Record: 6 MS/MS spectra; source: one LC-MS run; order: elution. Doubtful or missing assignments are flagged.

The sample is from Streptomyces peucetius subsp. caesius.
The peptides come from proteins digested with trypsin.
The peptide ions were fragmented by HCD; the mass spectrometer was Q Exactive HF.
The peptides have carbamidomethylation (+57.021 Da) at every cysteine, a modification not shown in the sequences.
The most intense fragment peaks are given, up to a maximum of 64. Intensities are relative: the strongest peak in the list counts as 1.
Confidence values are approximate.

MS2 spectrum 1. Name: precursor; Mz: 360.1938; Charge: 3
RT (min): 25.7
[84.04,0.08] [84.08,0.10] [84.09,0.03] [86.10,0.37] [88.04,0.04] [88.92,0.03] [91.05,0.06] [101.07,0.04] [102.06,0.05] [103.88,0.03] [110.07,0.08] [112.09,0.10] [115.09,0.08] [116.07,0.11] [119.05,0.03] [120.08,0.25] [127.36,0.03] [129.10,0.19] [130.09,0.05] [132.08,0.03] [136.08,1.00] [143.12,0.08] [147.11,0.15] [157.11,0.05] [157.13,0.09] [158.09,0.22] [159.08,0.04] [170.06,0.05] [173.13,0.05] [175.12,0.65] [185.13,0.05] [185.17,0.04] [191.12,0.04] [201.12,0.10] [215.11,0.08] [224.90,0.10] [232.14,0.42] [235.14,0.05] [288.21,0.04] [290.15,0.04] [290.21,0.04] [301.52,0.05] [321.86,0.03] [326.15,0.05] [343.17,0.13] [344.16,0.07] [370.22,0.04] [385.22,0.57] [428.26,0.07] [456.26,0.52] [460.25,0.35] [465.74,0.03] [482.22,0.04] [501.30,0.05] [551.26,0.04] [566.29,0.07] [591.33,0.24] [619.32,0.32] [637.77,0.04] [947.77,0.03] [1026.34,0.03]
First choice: RLDAYVEGR
Confidence: 99%
Elemental formula: C46H75N15O15
Precursor neutral mass: 1077.560 Da
Ions assigned:
[84.04,0.08][imm E-18] [84.08,0.10][none] [84.09,0.03][none] [86.10,0.37][imm L/I] [88.04,0.04][imm D] [88.92,0.03][none] [91.05,0.06][none] [101.07,0.04][none] [102.06,0.05][imm E] [103.88,0.03][none] [110.07,0.08][none] [112.09,0.10][imm R-17] [115.09,0.08][none] [116.07,0.11][none] [119.05,0.03][none] [120.08,0.25][none] [127.36,0.03][none] [129.10,0.19][none] [130.09,0.05][none] [132.08,0.03][none] [136.08,1.00][imm Y] [143.12,0.08][none] [147.11,0.15][none] [157.11,0.05][y1-18] [157.13,0.09][none] [158.09,0.22][y1-17] [159.08,0.04][none] [170.06,0.05][none] [173.13,0.05][none] [175.12,0.65][y1] [185.13,0.05][none] [185.17,0.04][none] [191.12,0.04][none] [201.12,0.10][none] [215.11,0.08][y2-17] [224.90,0.10][none] [232.14,0.42][y2] [235.14,0.05][none] [288.21,0.04][none] [290.15,0.04][none] [290.21,0.04][none] [301.52,0.05][none] [321.86,0.03][none] [326.15,0.05][none] [343.17,0.13][y3-18] [344.16,0.07][y3-17] [370.22,0.04][none] [385.22,0.57][b3] [428.26,0.07][a4] [456.26,0.52][b4] [460.25,0.35][y4] [465.74,0.03][none] [482.22,0.04][none] [501.30,0.05][none] [551.26,0.04][none] [566.29,0.07][none] [591.33,0.24][a5] [619.32,0.32][b5] [637.77,0.04][none] [947.77,0.03][none] [1026.34,0.03][none]

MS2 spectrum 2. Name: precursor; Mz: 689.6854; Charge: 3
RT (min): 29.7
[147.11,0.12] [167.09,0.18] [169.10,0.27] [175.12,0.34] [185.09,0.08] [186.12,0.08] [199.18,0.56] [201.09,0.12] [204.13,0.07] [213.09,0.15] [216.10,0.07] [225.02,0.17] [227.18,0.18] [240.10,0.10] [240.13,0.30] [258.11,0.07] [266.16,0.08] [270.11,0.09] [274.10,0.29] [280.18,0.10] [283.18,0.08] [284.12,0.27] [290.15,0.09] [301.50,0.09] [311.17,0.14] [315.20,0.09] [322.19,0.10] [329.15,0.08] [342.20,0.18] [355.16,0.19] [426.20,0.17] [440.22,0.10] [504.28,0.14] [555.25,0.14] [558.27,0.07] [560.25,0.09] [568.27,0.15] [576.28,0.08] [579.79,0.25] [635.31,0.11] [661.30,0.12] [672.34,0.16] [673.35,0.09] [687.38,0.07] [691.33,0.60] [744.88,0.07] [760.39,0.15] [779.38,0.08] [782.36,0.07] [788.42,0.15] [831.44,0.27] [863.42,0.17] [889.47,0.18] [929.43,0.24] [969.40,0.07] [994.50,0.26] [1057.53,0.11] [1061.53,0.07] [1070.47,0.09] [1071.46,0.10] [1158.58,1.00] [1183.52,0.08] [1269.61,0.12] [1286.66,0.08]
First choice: ILDPAAAEQPGDTTSERPAK
Confidence: 99%
Elemental formula: C87H143N25O33
Precursor neutral mass: 2066.034 Da
Ions assigned:
[147.11,0.12][y1] [167.09,0.18][none] [169.10,0.27][none] [175.12,0.34][none] [185.09,0.08][none] [186.12,0.08][none] [199.18,0.56][a2] [201.09,0.12][none] [204.13,0.07][none] [213.09,0.15][none] [216.10,0.07][none] [225.02,0.17][none] [227.18,0.18][b2] [240.10,0.10][none] [240.13,0.30][PAA internal] [258.11,0.07][none] [266.16,0.08][none] [270.11,0.09][PGD internal] [274.10,0.29][GDT internal] [280.18,0.10][none] [283.18,0.08][none] [284.12,0.27][DPA internal] [290.15,0.09][none] [301.50,0.09][none] [311.17,0.14][PAAA internal] [315.20,0.09][y3] [322.19,0.10][none] [329.15,0.08][AEQ internal] [342.20,0.18][b3] [355.16,0.19][EQP internal] [426.20,0.17][AEQP internal] [440.22,0.10][PAAAE internal] [504.28,0.14][none] [555.25,0.14][none] [558.27,0.07][none] [560.25,0.09][none] [568.27,0.15][PAAAEQ internal] [576.28,0.08][none] [579.79,0.25][y11^2+] [635.31,0.11][y12-17^2+] [661.30,0.12][none] [672.34,0.16][none] [673.35,0.09][none] [687.38,0.07][y6] [691.33,0.60][none] [744.88,0.07][none] [760.39,0.15][none] [779.38,0.08][y15^2+] [782.36,0.07][none] [788.42,0.15][y7] [831.44,0.27][none] [863.42,0.17][y17^2+] [889.47,0.18][y8] [929.43,0.24][none] [969.40,0.07][none] [994.50,0.26][none] [1057.53,0.11][none] [1061.53,0.07][y10] [1070.47,0.09][none] [1071.46,0.10][none] [1158.58,1.00][y11] [1183.52,0.08][none] [1269.61,0.12][y12-17] [1286.66,0.08][none]

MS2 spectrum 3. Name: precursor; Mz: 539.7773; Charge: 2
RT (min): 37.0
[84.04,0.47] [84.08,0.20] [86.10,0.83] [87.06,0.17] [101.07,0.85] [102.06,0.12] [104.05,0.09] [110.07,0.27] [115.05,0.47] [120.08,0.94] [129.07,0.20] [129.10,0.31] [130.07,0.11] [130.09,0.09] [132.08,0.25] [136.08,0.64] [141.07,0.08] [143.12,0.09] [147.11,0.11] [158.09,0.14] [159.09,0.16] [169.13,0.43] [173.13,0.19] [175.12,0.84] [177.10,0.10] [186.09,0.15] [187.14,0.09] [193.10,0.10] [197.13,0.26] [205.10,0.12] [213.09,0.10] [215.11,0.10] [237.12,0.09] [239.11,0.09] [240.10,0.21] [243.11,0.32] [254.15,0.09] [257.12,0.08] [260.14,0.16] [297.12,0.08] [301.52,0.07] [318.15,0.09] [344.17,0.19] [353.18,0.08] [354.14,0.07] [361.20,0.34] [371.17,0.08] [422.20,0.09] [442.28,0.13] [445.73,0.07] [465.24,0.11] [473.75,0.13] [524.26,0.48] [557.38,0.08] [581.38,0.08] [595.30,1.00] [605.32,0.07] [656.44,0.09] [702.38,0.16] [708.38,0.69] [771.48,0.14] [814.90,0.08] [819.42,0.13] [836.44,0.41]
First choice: GGQQLAYWR
Confidence: 99%
Elemental formula: C49H71N15O13
Precursor neutral mass: 1077.540 Da
Ions assigned:
[84.04,0.47][imm Q-17] [84.08,0.20][none] [86.10,0.83][imm L/I] [87.06,0.17][a2] [101.07,0.85][imm Q] [102.06,0.12][none] [104.05,0.09][none] [110.07,0.27][none] [115.05,0.47][b2] [120.08,0.94][none] [129.07,0.20][none] [129.10,0.31][none] [130.07,0.11][none] [130.09,0.09][none] [132.08,0.25][none] [136.08,0.64][imm Y] [141.07,0.08][none] [143.12,0.09][none] [147.11,0.11][none] [158.09,0.14][y1-17] [159.09,0.16][imm W] [169.13,0.43][none] [173.13,0.19][none] [175.12,0.84][y1] [177.10,0.10][none] [186.09,0.15][GQ internal] [187.14,0.09][none] [193.10,0.10][none] [197.13,0.26][none] [205.10,0.12][none] [213.09,0.10][none] [215.11,0.10][a3] [237.12,0.09][none] [239.11,0.09][none] [240.10,0.21][none] [243.11,0.32][b3] [254.15,0.09][none] [257.12,0.08][QQ internal] [260.14,0.16][none] [297.12,0.08][none] [301.52,0.07][none] [318.15,0.09][none] [344.17,0.19][y2-17] [353.18,0.08][none] [354.14,0.07][b4-17] [361.20,0.34][y2] [371.17,0.08][b4] [422.20,0.09][none] [442.28,0.13][none] [445.73,0.07][none] [465.24,0.11][none] [473.75,0.13][none] [524.26,0.48][y3] [557.38,0.08][none] [581.38,0.08][none] [595.30,1.00][y4] [605.32,0.07][none] [656.44,0.09][none] [702.38,0.16][none] [708.38,0.69][y5] [771.48,0.14][none] [814.90,0.08][none] [819.42,0.13][y6-17] [836.44,0.41][y6]

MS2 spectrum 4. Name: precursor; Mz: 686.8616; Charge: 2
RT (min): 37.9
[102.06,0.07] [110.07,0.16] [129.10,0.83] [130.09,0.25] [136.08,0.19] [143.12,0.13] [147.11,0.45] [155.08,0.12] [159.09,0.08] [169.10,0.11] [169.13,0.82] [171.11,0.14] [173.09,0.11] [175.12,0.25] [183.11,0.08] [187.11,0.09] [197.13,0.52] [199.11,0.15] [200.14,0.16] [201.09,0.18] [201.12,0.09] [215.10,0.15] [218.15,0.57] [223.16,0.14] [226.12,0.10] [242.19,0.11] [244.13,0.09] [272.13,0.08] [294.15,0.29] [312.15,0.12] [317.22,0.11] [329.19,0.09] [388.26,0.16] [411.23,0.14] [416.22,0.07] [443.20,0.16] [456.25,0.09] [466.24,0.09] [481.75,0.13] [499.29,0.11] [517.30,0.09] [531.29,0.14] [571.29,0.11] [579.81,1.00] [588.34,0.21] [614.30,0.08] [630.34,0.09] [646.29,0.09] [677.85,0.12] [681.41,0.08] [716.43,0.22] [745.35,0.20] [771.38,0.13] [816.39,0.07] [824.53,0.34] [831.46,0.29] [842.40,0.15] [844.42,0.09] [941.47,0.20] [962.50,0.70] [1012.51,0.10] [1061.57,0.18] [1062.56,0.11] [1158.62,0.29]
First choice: [+42.0106]-ATPVMDKAEAVAK
Confidence: 99%
Elemental formula: C59H101N15O20S
Precursor neutral mass: 1371.709 Da
Ions assigned:
[102.06,0.07][imm E] [110.07,0.16][none] [129.10,0.83][y1-18] [130.09,0.25][y1-17] [136.08,0.19][none] [143.12,0.13][AV-28 internal] [147.11,0.45][y1] [155.08,0.12][none] [159.09,0.08][none] [169.10,0.11][none] [169.13,0.82][PV-28 internal] [171.11,0.14][AV internal] [173.09,0.11][AE-28 internal] [175.12,0.25][none] [183.11,0.08][none] [187.11,0.09][a2] [197.13,0.52][PV internal] [199.11,0.15][TP internal] [200.14,0.16][y2-18] [201.09,0.18][AE internal] [201.12,0.09][y2-17] [215.10,0.15][b2] [218.15,0.57][y2] [223.16,0.14][none] [226.12,0.10][none] [242.19,0.11][none] [244.13,0.09][DK internal] [272.13,0.08][AEA internal] [294.15,0.29][b3-18] [312.15,0.12][b3] [317.22,0.11][y3] [329.19,0.09][none] [388.26,0.16][y4] [411.23,0.14][b4] [416.22,0.07][none] [443.20,0.16][PVMD internal] [456.25,0.09][none] [466.24,0.09][none] [481.75,0.13][y9^2+] [499.29,0.11][y5-18] [517.30,0.09][y5] [531.29,0.14][y10^2+] [571.29,0.11][PVMDK internal] [579.81,1.00][y11^2+] [588.34,0.21][y6] [614.30,0.08][none] [630.34,0.09][y12^2+] [646.29,0.09][none] [677.85,0.12][precursor-18^2+] [681.41,0.08][none] [716.43,0.22][y7] [745.35,0.20][none] [771.38,0.13][none] [816.39,0.07][none] [824.53,0.34][none] [831.46,0.29][y8] [842.40,0.15][none] [844.42,0.09][none] [941.47,0.20][none] [962.50,0.70][y9] [1012.51,0.10][none] [1061.57,0.18][y10] [1062.56,0.11][none] [1158.62,0.29][y11]

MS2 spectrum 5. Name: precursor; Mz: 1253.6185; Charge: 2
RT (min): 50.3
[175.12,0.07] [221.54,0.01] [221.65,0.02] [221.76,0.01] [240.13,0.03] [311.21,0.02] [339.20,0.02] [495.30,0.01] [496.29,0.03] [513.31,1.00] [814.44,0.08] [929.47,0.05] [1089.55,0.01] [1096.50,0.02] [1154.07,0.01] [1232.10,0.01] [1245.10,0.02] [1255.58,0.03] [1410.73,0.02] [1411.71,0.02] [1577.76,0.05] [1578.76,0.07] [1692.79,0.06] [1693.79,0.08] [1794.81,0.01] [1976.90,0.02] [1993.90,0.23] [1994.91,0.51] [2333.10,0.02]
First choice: AEEFTTGGFRPVIGDDSVDPAAVR
Confidence: 60%
Not ruled out: other 40%
Precursor neutral mass: 2505.222 Da
Ions assigned:
[175.12,0.07][y1] [221.54,0.01][none] [221.65,0.02][none] [221.76,0.01][none] [240.13,0.03][PAA internal] [311.21,0.02][none] [339.20,0.02][PAAV internal] [495.30,0.01][none] [496.29,0.03][y5-17] [513.31,1.00][y5] [814.44,0.08][y8] [929.47,0.05][y9] [1089.55,0.01][none] [1096.50,0.02][b10] [1154.07,0.01][none] [1232.10,0.01][none] [1245.10,0.02][precursor-17^2+] [1255.58,0.03][none] [1410.73,0.02][y14] [1411.71,0.02][none] [1577.76,0.05][b15] [1578.76,0.07][b15 isotope] [1692.79,0.06][b16] [1693.79,0.08][b16 isotope] [1794.81,0.01][none] [1976.90,0.02][b19-17] [1993.90,0.23][b19] [1994.91,0.51][b19 isotope] [2333.10,0.02][none]

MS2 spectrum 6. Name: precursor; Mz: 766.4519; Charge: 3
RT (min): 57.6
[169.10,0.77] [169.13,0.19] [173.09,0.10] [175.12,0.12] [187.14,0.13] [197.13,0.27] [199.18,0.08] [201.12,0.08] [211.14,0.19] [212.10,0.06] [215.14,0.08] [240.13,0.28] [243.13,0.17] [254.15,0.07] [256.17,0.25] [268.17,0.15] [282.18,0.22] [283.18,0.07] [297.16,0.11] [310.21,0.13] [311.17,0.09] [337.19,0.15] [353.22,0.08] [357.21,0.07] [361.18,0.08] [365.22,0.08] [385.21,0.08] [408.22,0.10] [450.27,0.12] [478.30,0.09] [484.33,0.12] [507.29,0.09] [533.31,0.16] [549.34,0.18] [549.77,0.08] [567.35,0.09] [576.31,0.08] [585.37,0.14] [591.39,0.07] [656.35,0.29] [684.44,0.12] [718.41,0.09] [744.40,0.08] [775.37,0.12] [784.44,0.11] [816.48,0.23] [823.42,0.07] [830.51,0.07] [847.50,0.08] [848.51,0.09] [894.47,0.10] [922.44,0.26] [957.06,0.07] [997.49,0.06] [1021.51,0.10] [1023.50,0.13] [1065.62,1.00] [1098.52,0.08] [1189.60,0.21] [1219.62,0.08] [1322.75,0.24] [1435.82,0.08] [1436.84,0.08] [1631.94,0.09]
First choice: AALEPALPVIGTVPAIKPAAAGGGR
Confidence: 90%
Elemental formula: C104H177N29O29
Precursor neutral mass: 2296.334 Da
Ions assigned:
[169.10,0.77][none] [169.13,0.19][none] [173.09,0.10][none] [175.12,0.12][y1] [187.14,0.13][none] [197.13,0.27][none] [199.18,0.08][none] [201.12,0.08][none] [211.14,0.19][none] [212.10,0.06][none] [215.14,0.08][none] [240.13,0.28][PAA internal] [243.13,0.17][none] [254.15,0.07][none] [256.17,0.25][b3] [268.17,0.15][VPA internal] [282.18,0.22][PAL internal] [283.18,0.07][none] [297.16,0.11][none] [310.21,0.13][LPV internal] [311.17,0.09][PAAA internal] [337.19,0.15][none] [353.22,0.08][none] [357.21,0.07][a4] [361.18,0.08][none] [365.22,0.08][none] [385.21,0.08][b4] [408.22,0.10][none] [450.27,0.12][none] [478.30,0.09][PALPV internal] [484.33,0.12][none] [507.29,0.09][none] [533.31,0.16][y12^2+] [549.34,0.18][none] [549.77,0.08][none] [567.35,0.09][PVIGTV internal] [576.31,0.08][none] [585.37,0.14][none] [591.39,0.07][PALPVI internal] [656.35,0.29][y8] [684.44,0.12][none] [718.41,0.09][y16^2+] [744.40,0.08][none] [775.37,0.12][none] [784.44,0.11][y9] [816.48,0.23][y18^2+] [823.42,0.07][none] [830.51,0.07][none] [847.50,0.08][none] [848.51,0.09][none] [894.47,0.10][none] [922.44,0.26][none] [957.06,0.07][y21^2+] [997.49,0.06][none] [1021.51,0.10][none] [1023.50,0.13][none] [1065.62,1.00][y12] [1098.52,0.08][none] [1189.60,0.21][none] [1219.62,0.08][none] [1322.75,0.24][y15] [1435.82,0.08][y16] [1436.84,0.08][none] [1631.94,0.09][y18]
Probably co-isolated: ATGDPAVFWLDEGR (2+, m/z 767.37): b2 173.09, y3 361.18, y6 775.37, y7 922.44, y8 1021.51, y10 1189.60